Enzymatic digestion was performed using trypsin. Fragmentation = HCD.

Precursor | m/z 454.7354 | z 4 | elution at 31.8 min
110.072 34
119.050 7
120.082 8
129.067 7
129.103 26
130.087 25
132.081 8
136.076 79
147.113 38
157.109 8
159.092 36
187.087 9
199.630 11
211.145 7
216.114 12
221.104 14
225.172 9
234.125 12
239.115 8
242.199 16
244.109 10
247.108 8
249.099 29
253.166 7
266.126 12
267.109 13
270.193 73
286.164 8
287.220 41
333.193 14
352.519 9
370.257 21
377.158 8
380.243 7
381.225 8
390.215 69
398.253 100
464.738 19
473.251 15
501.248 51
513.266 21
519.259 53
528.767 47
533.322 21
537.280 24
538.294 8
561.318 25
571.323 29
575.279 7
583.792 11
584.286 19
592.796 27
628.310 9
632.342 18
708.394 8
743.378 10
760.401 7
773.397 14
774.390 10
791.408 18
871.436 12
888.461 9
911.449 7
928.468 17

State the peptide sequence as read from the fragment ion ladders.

From precursor m/z 454.7354 and charge 4+, the neutral mass comes to 1814.912 Da.

y series, reading in from the C-terminus, initial value water plus a proton (19.018):
y1 147.113: +128.095 = K
y2 333.193: +186.080 = W
y3 390.215: +57.022 = G
y4 519.259: +129.044 = E
y5 632.342: +113.083 = L/I
y6 760.401: +128.059 = Q
y7 888.461: +128.060 = Q
The whole peptide (MH+) lies 927.46 above the last y ion, matching an unread stretch

Starting from a proton (1.007), the b series reads from the N-terminus:
b2 270.193: +269.186 = maybe L/I + R; order not shown
b3 398.253: +128.060 = Q
b4 561.318: +163.065 = Y
b6 791.408: +230.090 = maybe E + T, or M + V; order not shown
b7 928.468: +137.060 = H

Together the steps give [269.186]QY[230.090]HQQLEGWK, with each open stretch written as its mass. Read L as L or I.

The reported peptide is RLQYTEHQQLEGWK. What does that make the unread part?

RL accounts for the 269.186 gap (calc. 269.185).
TE accounts for the 230.090 gap (calc. 230.090).
Its calculated mass is 1814.906 Da, and the precursor gives 1814.912.

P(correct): 99%
Explained peaks: 147.113: y1; 333.193: y2; 390.215: y3; 519.259: y4; 632.342: y5; 760.401: y6; 888.461: y7; 513.266: y8(2+); 628.310: y10(2+); 270.193: b2; 398.253: b3; 199.630: b3(2+); 561.318: b4; 791.408: b6; 928.468: b7; 464.738: b7(2+); 528.767: b8(2+); 592.796: b9(2+); 129.103: y1-H2O; 130.087: y1-NH3; 501.248: y4-H2O; 743.378: y6-NH3; 871.436: y7-NH3; 253.166: b2-NH3; 380.243: b3-H2O; 381.225: b3-NH3; 773.397: b6-H2O; 911.449: b7-NH3; 583.792: b9-H2O(2+); 584.286: b9-NH3(2+); 242.199: a2; 370.257: a3; 533.322: a4; 216.114: int GW-CO; 239.115: int EH-CO; 244.109: int GW; 249.099: int EH-H2O; 266.126: int HQ; 267.109: int EH; 110.072: imm. H; 136.076: imm. Y; 159.092: imm. W